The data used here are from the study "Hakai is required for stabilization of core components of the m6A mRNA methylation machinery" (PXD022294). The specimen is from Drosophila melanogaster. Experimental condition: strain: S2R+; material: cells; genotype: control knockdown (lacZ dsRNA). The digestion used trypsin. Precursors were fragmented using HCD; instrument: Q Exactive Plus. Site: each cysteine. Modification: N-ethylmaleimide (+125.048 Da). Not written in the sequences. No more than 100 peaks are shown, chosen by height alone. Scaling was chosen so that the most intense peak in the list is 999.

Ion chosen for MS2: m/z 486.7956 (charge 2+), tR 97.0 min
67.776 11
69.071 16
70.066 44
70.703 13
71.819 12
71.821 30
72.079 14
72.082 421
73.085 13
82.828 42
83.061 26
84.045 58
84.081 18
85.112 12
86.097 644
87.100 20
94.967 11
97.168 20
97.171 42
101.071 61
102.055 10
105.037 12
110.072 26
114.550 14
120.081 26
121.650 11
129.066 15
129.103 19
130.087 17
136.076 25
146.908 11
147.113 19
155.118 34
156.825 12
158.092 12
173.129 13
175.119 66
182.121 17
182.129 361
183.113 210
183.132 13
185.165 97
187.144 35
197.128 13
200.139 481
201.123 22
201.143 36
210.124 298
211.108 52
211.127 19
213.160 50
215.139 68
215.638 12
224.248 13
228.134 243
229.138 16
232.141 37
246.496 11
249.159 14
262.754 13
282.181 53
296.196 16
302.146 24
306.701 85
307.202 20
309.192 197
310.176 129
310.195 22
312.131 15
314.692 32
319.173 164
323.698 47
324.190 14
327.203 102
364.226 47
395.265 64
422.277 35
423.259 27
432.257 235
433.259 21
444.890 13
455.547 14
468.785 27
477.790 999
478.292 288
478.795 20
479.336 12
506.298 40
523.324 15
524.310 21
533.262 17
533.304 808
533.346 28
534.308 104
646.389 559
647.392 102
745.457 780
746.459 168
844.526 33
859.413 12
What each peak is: y1 +R = 175.119, y2 +G = 232.141, y3 +S = 319.173, y4 +L = 432.257, y5 +T = 533.304, y6 +I = 646.389, y6²⁺ = 323.698, y7 +V = 745.457, y8 +V = 844.526, b2 +QV = 228.134, b3 +V = 327.203, y1-NH3 = 158.092, y3-NH3 = 302.146, y6-H2O²⁺ = 314.692, y7-H2O²⁺ = 364.226, b2-H2O = 210.124, b2-NH3 = 211.108, b3-H2O = 309.192, b3-NH3 = 310.176, b4-H2O = 422.277, b4-NH3 = 423.259, b5-H2O = 523.324, b5-NH3 = 524.310, a1 = 101.071, a2 = 200.139, p-H2O²⁺ = 477.790, int LS-CO = 173.129, int LS-H2O = 183.113, int VI-CO = 185.165, int IT-CO = 187.144, int IT-H2O = 197.128, int LS = 201.123, int VI = 213.160, int IT = 215.139, immonium V = 72.082, immonium Q-NH3 = 84.045, immonium L/I = 86.097, immonium V isotope = 73.085, immonium L/I isotope = 87.100, a2 isotope = 201.143, b2-H2O isotope = 211.127, b2 isotope = 229.138, b3-H2O isotope = 310.195, y4 isotope = 433.259, p-H2O²⁺ isotope = 478.292, p-H2O²⁺ 2nd isotope = 478.795, y5 isotope = 534.308, y6 isotope = 647.392, y7 isotope = 746.459
What it could be:
1) QVVITLSGR [99%]
Chemical formula: C42H77N13O13 | Backbone bonds with an ion: 8 of 8 | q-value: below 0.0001 | Source protein: Splicing factor 3B subunit 3 (Sf3b3, Q9W0M7) | Protein's organism: Drosophila melanogaster | Precursor neutral mass: 971.577 Da | Residues whose order the peaks leave open: none